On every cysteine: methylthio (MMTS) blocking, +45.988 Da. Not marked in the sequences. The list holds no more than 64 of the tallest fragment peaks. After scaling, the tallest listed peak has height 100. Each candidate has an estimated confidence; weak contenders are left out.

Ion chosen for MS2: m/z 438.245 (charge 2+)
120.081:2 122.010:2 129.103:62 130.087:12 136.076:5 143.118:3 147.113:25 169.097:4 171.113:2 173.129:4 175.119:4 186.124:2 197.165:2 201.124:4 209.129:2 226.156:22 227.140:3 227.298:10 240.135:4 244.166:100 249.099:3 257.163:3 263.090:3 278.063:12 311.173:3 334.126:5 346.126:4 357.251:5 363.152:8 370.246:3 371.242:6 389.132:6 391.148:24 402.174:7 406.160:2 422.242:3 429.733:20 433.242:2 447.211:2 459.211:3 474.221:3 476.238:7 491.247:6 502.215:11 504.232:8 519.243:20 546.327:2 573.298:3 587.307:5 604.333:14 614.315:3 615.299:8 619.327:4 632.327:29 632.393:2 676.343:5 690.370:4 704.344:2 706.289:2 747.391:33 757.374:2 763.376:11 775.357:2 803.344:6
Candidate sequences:
1. KGACLLPK	99%
Modifications: only the fixed ones
Calculated mass: 874.4769 Da
Intensity explained: 76%
Bond coverage: 7 of 7
Protein's organism: Bos taurus
Observed mass: 874.475 Da
Peptide ends: one end was not made by the enzyme
Peak assignments:
147.113 y1+
244.166 y2+
357.251 y3+
619.327 y5+
690.370 y6+
747.391 y7+
186.124 b2+
257.163 b3+
406.160 b4+
519.243 b5+
632.327 b6+
129.103 y1-H2O+
130.087 y1-NH3+
226.156 y2-H2O+
227.140 y2-NH3+
169.097 b2-NH3+
240.135 b3-NH3+
389.132 b4-NH3+
502.215 b5-NH3+
614.315 b6-H2O+
615.299 b6-NH3+
491.247 a5+
604.333 a6+
429.733 parent-NH3++
263.090 int(CL)
278.063 int(GAC)
334.126 int(ACL)
391.148 int(GACL)
447.211 int(ACLL)

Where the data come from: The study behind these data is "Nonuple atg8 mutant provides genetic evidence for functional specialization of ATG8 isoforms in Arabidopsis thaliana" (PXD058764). Sample from Arabidopsis thaliana. Sample conditions: strain: Col-0; material: seedlings, 7-day-old; extract: streptavidin pull-down of biotinylated proteins, on-bead trypsin digest. Enzyme used for proteolysis: trypsin. Fragmentation: HCD; instrument: Orbitrap Exploris 480.